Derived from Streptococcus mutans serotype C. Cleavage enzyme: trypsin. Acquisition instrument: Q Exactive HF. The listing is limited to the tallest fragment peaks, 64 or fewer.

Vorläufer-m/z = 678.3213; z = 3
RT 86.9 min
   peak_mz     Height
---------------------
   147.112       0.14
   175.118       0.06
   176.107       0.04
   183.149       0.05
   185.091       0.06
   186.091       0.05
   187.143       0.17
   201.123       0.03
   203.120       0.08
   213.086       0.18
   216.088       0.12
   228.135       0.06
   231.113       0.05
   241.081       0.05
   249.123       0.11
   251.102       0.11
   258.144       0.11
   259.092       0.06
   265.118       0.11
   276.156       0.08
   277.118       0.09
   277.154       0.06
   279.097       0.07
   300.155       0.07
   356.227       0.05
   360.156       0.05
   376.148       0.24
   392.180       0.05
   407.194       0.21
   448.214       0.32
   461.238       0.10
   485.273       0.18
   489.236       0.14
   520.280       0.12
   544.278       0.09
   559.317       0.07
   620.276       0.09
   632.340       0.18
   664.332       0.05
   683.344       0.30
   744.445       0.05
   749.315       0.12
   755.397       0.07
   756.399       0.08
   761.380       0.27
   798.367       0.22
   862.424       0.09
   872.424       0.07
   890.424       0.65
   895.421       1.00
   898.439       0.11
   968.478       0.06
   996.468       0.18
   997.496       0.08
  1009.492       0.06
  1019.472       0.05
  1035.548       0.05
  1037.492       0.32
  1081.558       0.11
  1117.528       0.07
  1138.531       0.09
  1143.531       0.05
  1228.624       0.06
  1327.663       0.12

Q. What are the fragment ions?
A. [(147.112, "y1+ +K"), (276.156, "y2+ +E"), (407.194, "y3+ +M"), (520.280, "y4+ +L"), (683.344, "y5+ +Y"), (798.367, "y6+ +D"), (895.421, "y7+ +P"), (448.214, "y7++"), (996.468, "y8+ +T"), (1143.531, "y9+ +F"), (356.227, "b4+"), (485.273, "b5+ +E"), (632.340, "b6+ +F"), (761.380, "b7+ +E"), (890.424, "b8+ +E"), (1037.492, "b9+ +F"), (1138.531, "b10+ +T"), (258.144, "y2-H2O+"), (1019.472, "b9-H2O+"), (862.424, "a8+"), (1009.492, "a9+"), (185.091, "int. PD-CO"), (213.086, "int. PD"), (228.135, "int. GVA"), (231.113, "int. FT-H2O"), (241.081, "int. EE-H2O"), (249.123, "int. FT"), (251.102, "int. DY-CO"), (259.092, "int. EE"), (277.118, "int. EF"), (277.154, "int. YL"), (279.097, "int. DY"), (300.155, "int. VAE"), (376.148, "int. PDY"), (392.180, "int. DYL"), (489.236, "int. PDYL"), (620.276, "int. PDYLM"), (749.315, "int. PDYLME")]

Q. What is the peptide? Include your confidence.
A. KGVAEFEEFTPDYLMEK
Estimated confidence: 0.99

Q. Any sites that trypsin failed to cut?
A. No cut occurred after K1, so the count is 1.

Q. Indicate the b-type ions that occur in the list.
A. b4, b5, b6, b7, b8, b9 and b10.

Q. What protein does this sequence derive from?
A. DNA polymerase I (polA, A0AAX1K1A8), residues 159 to 175.

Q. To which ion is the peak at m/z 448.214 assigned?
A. m/z 448.214, ion y7++, the last 7 residues (PDYLMEK), charge 2+.